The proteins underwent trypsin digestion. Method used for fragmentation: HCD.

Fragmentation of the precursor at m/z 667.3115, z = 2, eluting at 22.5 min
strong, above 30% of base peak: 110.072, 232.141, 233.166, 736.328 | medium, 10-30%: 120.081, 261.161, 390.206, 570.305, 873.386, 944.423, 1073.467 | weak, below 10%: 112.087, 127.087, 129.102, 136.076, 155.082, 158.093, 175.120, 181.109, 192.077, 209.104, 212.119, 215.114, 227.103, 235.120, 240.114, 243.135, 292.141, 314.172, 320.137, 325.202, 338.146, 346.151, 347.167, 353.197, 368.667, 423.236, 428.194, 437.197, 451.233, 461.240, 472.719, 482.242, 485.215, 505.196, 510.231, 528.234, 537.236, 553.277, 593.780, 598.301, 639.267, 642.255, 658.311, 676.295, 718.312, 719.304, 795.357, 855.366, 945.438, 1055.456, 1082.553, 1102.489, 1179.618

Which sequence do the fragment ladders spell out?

The 2+ precursor ion, m/z 667.3115, has neutral mass 1332.608 Da.

y ladder (C-terminus first), start = water + proton (19.018):
y1 175.120: +156.102 = R
y2 232.141: +57.021 = G
y3 347.167: +115.026 = D
y4 510.231: +163.064 = Y
y6 736.328: +226.097 = a gap that fits E + P (order open)
y7 873.386: +137.058 = H
y8 944.423: +71.037 = A
y9 1073.467: +129.044 = E
Subtract the last y ion from the whole peptide (MH+): 260.15 = a gap that fits F + L/I (order open)

b ladder as read from the N-terminus, with a proton (1.007) as the base:
b2 261.161: +260.154 = a gap that fits F + L/I (order open)
b3 390.206: +129.045 = E
b4 461.240: +71.034 = A
b5 598.301: +137.061 = H
b ion 1102.489: +504.188 = residues left unassigned
Whole peptide (MH+, less water) minus the last b ion: 213.12 = a gap that fits G + R, or N + V (order open)

Sequence with mass gaps: {260.154}EAH{226.097}YDGR.

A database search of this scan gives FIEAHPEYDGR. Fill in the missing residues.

260.154 = FI (calculated 260.152)
226.097 = PE (calculated 226.095)
Peptide mass: 1332.610 Da (calculated).

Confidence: 0.99
Fragment ions:
immonium H: 110.07
immonium R-NH3: 112.09
immonium F: 120.08
immonium Y: 136.08
y1-NH3: 158.09
y1: 175.12
int(AH-CO): 181.11
int(AH): 209.10
y2-NH3: 215.11
int(PE): 227.10
y2: 232.14
a2: 233.17
int(HP): 235.12
int(IE): 243.14
b2: 261.16
int(IEA): 314.17
int(EAH-H2O): 320.14
int(EAH): 338.15
y3: 347.17
y6 2+: 368.67
b3: 390.21
y7-H2O 2+: 428.19
y7 2+: 437.20
int(IEAH): 451.23
b4: 461.24
y8 2+: 472.72
int(PEYD): 505.20
y4: 510.23
y9-H2O 2+: 528.23
y9 2+: 537.24
a5: 570.31
y10 2+: 593.78
b5: 598.30
precursor-H2O 2+: 658.31
y6-H2O: 718.31
y6-NH3: 719.30
y6: 736.33
y7: 873.39
y8: 944.42
y9-H2O: 1055.46
y9: 1073.47
b9: 1102.49